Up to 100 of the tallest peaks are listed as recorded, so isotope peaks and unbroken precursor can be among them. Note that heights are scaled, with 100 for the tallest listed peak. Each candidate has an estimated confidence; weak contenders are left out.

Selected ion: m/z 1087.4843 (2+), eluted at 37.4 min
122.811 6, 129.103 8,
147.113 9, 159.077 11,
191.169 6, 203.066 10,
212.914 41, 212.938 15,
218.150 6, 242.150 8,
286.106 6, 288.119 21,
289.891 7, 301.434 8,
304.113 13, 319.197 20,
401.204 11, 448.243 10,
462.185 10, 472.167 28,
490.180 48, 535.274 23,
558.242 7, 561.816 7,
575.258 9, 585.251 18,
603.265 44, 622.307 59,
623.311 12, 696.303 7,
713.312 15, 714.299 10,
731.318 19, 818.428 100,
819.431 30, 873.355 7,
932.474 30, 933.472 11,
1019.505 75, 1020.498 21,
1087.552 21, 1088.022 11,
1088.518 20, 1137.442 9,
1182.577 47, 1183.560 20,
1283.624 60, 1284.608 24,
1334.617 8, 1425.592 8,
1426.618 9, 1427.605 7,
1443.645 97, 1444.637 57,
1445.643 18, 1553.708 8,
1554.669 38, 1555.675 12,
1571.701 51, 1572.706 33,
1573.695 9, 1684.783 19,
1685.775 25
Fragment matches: 129.103 y1-H2O, 147.113 y1, 159.077 internal TG, 203.066 b2, 218.150 y2, 242.150 internal LQ, 286.106 b3-H2O, 288.119 internal TGE, 304.113 b3, 319.197 y3, 401.204 internal TGEL, 448.243 y4, 462.185 a5, 472.167 b5-H2O, 490.180 b5, 535.274 y5, 585.251 b6-H2O, 603.265 b6, 622.307 y6, 623.311 y6 isotope, 713.312 b7-H2O, 714.299 b7-NH3, 731.318 b7, 818.428 y8, 819.431 y8 isotope, 873.355 b8-H2O, 932.474 y9, 933.472 y9 isotope, 1019.505 y10, 1137.442 b10-H2O, 1182.577 y11, 1283.624 y12, 1426.618 y13-NH3, 1443.645 y13, 1444.637 y13 isotope, 1445.643 y13 2nd isotope, 1553.708 y14-H2O, 1554.669 y14-NH3, 1555.675 y14-NH3 isotope, 1571.701 y14, 1572.706 y14 isotope, 1684.783 y15, 1685.775 y15 isotope
Match: SDTGELQC[Carbamidomethyl]TYSNPVSSETAK (0.99)
Modified residues: carbamidomethylation on C8
Formula: C88H140N24O38S
Monoisotopic mass: 2172.9481 Da
Precursor error: +2.7 ppm
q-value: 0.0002
Protein: Sc:d0175 (sc:d0175, A4JYL4)
Neutral mass: 2172.954 Da
Order taken from the database: S1-D2, G4-E5, P13-V14

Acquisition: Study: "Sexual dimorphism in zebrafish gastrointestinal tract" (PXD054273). Sample species: Danio rerio. The sample: material: gastrointestinal tract. Proteins were cut into peptides with trypsin. Mass spectrometer: Q Exactive HF. Fragmentation method: HCD.